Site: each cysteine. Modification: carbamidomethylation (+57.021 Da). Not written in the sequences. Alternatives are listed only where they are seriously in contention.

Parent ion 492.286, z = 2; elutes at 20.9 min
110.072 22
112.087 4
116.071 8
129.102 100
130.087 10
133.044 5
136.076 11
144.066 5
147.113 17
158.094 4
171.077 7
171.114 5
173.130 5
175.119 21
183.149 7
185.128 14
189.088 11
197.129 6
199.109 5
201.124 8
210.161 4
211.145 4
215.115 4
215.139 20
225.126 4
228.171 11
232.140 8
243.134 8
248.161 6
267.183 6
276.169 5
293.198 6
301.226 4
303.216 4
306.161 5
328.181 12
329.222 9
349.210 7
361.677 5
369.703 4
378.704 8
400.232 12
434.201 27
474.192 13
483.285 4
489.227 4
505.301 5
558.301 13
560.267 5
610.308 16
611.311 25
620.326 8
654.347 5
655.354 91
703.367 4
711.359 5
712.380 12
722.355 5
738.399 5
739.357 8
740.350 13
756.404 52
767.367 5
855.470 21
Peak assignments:
175.12,y1 +R
232.14,y2 +G
400.23,y4 +PA
558.30,y6 +GT
655.35,y7 +P
328.18,y7++
756.40,y8 +T
378.70,y8++
855.47,y9 +V
228.17,b2 +KV
329.22,b3 +T
158.09,y1-NH3
215.12,y2-NH3
369.70,y8-H2O++
210.16,b2-H2O
211.15,b2-NH3
301.23,a3
112.09,R-NH3 immonium
ID: KVTPGTPAGR, 99%
Formula: C42H74N14O13 | Monoisotopic mass: 982.5560 Da | Matched intensity: 37% | Bonds covered: 7 of 9 | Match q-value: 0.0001

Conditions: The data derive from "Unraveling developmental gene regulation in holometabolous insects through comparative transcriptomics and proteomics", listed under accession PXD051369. organism=Bombyx mori. Sample conditions: material: whole animal; time: pupa, day 3 post-pupation; stage: pupa. Cleaved with trypsin. Spectra were recorded on Orbitrap Exploris 480 using HCD fragmentation.